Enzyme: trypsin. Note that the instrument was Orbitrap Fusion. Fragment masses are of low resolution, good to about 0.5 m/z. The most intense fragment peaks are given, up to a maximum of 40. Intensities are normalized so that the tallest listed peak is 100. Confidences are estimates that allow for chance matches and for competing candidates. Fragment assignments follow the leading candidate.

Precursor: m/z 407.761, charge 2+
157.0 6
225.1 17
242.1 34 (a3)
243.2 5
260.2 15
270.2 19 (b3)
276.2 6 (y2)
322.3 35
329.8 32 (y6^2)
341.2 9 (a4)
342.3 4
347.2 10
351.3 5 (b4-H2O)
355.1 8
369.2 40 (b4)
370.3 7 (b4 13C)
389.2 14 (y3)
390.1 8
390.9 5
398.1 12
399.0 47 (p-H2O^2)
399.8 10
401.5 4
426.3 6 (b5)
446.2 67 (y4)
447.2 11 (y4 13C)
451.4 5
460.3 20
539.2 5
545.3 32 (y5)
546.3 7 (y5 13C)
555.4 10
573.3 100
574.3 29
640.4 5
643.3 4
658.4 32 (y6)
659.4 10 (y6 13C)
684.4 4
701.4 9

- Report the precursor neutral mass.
  813.507 Da, from (m/z − 1.00728) × 2.

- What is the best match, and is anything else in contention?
  GVLVGITR
Estimated probability: 0.99

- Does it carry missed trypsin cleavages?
  The peptide contains none.